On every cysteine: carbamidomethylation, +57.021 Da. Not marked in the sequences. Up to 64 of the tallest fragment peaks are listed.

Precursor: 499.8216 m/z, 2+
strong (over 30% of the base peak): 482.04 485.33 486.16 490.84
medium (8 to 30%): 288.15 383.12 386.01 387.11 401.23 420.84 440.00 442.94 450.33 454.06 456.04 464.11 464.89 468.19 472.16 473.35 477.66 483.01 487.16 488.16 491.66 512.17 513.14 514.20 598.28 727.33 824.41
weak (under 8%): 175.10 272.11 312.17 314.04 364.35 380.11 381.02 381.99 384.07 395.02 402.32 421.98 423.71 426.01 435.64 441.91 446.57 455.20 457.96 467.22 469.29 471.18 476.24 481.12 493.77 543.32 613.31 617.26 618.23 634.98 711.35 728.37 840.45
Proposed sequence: SAINVLLLR
Estimated confidence: 0.99
Modifications: none | Error: +0.2 ppm | Share of listed intensity explained: 40% | Bonds covered: 7 of 8 | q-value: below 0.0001 | Protein: Bacteriophage N4 adsorption protein B (nfrB, P0AFA6) | Taxon: Escherichia coli | Measured neutral mass: 997.629 Da | Order taken from the database: S1-A2
Ions assigned: 175.10: y1+, 272.11: b3+, 288.15: y2+, 383.12: y3-H2O+, 384.07: y3-H2O+ 13C, 386.01: b4+, 401.23: y3+, 402.32: y3+ 13C, 420.84: y7++, 467.22: b5-H2O+, 468.19: b5-NH3+, 485.33: b5+, 490.84: precursor-H2O++, 514.20: y4+, 598.28: b6+, 613.31: y5+, 711.35: b7+, 727.33: y6+, 728.37: y6+ 13C, 824.41: b8+, 840.45: y7+

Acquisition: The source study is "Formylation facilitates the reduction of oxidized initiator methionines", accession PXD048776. Taxonomy: Escherichia coli. Conditions of this sample: method: C18 nanoLC, Orbitrap Fusion Lumos, positive mode, DDA CID. The proteins underwent trypsin digestion. Spectra were acquired by CID fragmentation. The fragment scans are low resolution (about ±0.5 m/z).